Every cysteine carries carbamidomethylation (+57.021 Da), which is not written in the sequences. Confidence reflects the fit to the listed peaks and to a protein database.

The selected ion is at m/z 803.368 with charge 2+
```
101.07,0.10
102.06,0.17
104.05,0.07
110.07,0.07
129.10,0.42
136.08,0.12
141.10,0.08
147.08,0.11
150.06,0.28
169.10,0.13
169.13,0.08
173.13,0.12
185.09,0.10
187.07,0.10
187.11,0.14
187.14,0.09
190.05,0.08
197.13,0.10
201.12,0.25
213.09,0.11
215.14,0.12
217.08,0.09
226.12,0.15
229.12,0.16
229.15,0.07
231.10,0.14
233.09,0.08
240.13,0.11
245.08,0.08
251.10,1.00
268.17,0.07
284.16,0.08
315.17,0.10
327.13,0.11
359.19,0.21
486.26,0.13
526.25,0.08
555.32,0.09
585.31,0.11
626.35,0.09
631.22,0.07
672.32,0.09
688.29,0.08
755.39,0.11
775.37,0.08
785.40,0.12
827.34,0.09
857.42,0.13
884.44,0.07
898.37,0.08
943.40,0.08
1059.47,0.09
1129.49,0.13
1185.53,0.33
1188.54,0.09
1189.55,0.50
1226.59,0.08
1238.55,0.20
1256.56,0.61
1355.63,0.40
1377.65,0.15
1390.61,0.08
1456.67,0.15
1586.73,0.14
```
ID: KTEPVAEEGEDAVTM - very high
Modifications: none | Theoretical neutral mass: 1604.7240 Da | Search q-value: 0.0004 | Source protein: Tumor protein D52 (Tpd52, Q62393) | Organism: Mus musculus | Measured neutral mass: 1604.721 Da | Residues whose order the peaks leave open: K1-E3, P4-A6, G9-D11
What each peak is: 102.06: immonium E; 104.05: immonium M; 150.06: y1; 233.09: y2-H2O; 251.10: y2; 268.17: PVA internal; 359.19: b3; 626.35: b6; 755.39: b7; 884.44: b8; 1185.53: b11; 1238.55: b12-H2O; 1256.56: b12; 1355.63: b13; 1456.67: b14

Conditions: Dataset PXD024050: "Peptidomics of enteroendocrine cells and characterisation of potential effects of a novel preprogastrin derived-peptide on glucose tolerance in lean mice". The biological material was derived from Mus musculus. These are peptides measured without any protease digest. Measurements were performed with Q Exactive as the instrument.